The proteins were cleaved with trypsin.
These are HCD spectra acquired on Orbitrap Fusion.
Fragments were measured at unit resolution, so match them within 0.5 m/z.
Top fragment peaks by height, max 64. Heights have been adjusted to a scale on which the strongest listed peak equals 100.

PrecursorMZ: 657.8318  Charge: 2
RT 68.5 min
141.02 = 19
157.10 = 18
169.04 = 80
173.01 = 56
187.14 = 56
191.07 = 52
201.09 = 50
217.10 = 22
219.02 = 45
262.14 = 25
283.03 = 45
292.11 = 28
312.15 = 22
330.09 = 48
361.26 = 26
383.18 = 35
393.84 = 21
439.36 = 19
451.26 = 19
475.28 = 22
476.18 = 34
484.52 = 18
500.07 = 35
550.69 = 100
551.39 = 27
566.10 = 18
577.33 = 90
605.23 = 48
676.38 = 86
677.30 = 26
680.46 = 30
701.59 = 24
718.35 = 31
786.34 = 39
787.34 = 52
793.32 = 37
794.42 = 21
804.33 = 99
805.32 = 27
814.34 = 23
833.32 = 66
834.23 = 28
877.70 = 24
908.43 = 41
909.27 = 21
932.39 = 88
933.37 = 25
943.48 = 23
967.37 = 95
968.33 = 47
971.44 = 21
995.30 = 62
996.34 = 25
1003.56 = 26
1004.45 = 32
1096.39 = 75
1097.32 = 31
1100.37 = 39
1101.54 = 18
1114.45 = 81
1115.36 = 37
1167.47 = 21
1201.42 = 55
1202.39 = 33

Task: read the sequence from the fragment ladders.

Converting the precursor at m/z 657.8318 (2+) to neutral mass gives 1313.649 Da.

In the y series, reading runs from the C-terminus and begins at water plus a proton (19.018):
y2 262.14: +243.12 = perhaps D + K/Q, or E + N, or G + W, or R + S (order unknown)
y3 361.26: +99.12 = V
y4 476.18: +114.92 = D
y5 577.33: +101.15 = T
y6 676.38: +99.05 = V
y7 804.33: +127.95 = K/Q
y8 967.37: +163.04 = Y
y9 1114.45: +147.08 = F
y10 1201.42: +86.97 = S
Intact peptide (MH+) less the final y ion: 113.24 = L/I

Sequence with mass gaps: LSFY(K/Q)VTDV[243.12 Da]. Any L could be I.

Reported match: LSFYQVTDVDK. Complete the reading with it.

243.12: DK, 243.122 by calculation
Total: 1313.650 Da calculated, 1313.649 Da from the precursor.

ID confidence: firm, 99%
Assignments: y7 804.33, y8 967.37, y5 577.33, y6 676.38, y9 1114.45, a2 173.01, y10 1201.42, b2 201.09, b3-H2O 330.09, y8+i 968.33, y9+i 1115.36, y4 476.18, y10+i 1202.39, y7+i 805.32, y6+i 677.30, y3 361.26, y2 262.14, y8-H2O^2 475.28, y7-H2O^2 393.84, y8^2 484.52